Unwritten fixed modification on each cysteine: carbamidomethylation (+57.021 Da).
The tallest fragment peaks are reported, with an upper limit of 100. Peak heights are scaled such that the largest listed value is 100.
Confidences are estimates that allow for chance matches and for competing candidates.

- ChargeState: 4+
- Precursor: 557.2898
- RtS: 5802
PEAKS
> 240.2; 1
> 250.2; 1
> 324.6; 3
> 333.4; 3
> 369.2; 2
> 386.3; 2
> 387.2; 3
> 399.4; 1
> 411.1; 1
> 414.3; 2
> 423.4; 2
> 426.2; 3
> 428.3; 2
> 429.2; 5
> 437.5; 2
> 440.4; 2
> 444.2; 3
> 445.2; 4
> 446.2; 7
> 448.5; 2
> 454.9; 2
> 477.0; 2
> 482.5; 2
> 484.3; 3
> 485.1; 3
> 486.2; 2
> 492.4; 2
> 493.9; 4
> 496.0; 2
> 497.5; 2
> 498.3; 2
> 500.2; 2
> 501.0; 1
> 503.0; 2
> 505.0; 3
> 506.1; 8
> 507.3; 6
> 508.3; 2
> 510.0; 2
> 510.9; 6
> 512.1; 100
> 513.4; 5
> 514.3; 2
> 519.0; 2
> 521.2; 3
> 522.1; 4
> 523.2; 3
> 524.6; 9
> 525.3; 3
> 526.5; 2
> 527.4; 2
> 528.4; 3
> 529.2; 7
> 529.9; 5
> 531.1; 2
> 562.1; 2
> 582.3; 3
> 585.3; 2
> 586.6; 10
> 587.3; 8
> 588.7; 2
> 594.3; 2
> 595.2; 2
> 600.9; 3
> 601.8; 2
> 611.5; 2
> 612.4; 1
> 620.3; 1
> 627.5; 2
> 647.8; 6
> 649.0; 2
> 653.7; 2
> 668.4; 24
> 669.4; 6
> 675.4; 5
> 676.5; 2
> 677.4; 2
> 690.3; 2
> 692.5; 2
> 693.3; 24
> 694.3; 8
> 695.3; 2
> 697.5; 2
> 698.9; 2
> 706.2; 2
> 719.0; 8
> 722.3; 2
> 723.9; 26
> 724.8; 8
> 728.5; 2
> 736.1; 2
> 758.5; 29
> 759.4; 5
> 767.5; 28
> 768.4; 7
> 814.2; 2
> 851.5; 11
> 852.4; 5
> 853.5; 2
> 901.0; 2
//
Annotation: y12+++ = 512.1, y12-H2O++ = 758.5, y12++ = 767.5, y10++ = 668.4, b7 or y5-NH3 = 693.3, y14-H2O++ = 851.5, y9++ = 586.6, y3 = 445.2, y4 = 582.3
Peptide: LK[+8.0142]GTVGEPTYDAEFQHFLR[+10.0083]
Match probability: 0.99
Elemental formula: C89[13C]12H150N20[15N]6O30; Precursor mass error: +2.9 ppm; Share of listed intensity explained: 44%; Bond coverage: 5 of 18; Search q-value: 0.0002; Precursor neutral mass: 2225.130 Da

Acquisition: The specimen is from Homo sapiens. Conditions of this sample: strain: RPE-1; material: cell lysate; extract: GFP nanotrap immunoprecipitation; silac channels: GFP (light), GFP-SNX3 (medium), GFP-SNX12 (heavy). Protease for the digest: trypsin. The instrument in this experiment was LTQ Orbitrap Velos; ions were fragmented by CID. Fragment masses are of low resolution, good to about 0.5 m/z.